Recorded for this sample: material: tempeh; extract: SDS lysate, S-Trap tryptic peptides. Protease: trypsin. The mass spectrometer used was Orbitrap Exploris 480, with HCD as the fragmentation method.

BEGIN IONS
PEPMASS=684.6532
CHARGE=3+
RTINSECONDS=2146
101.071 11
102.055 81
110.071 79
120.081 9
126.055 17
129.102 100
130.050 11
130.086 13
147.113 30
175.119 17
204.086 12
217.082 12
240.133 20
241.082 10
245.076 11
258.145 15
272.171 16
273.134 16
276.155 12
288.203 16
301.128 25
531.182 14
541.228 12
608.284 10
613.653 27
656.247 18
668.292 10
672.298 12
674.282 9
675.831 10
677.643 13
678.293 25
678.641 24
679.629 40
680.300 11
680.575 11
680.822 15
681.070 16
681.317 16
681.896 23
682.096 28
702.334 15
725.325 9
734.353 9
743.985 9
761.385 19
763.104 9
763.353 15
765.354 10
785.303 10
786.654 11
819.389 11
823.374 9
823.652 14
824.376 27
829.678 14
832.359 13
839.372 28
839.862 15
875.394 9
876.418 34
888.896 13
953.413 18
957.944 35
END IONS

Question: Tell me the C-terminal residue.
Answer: Lysine, symbol K.

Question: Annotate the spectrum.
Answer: y1 +K at 147.113; y2 +E at 276.155; y8 at 953.413; y13 2+ at 761.385; y15 2+ +DD at 876.418; y16 2+ +Y at 957.944; b2 +HY at 301.128; b4 +DD at 531.182; b11 2+ at 672.298; b14 2+ +YGN at 839.372; b15 2+ +V at 888.896; y1-H2O at 129.102; y1-NH3 at 130.086; y2-H2O at 258.145; a2 at 273.134; p-H2O 3+ at 678.641; immonium Q at 101.071; immonium E at 102.055; immonium H at 110.071

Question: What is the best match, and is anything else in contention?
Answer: HYDDQGRKVDEYGNVEK, confident, 99%

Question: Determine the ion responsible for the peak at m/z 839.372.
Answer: Assignment for m/z 839.372: b14 2+, i.e. the first 14 residues (HYDDQGRKVDEYGN), charge 2+.

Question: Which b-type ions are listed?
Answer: b2, b4, b11, b14 and b15.

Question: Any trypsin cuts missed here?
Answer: The missed-cleavage count is 2, with no cut after R7 and K8.

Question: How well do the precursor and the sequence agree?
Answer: The calculated value is m/z 684.6521, and the resulting error is +1.6 ppm.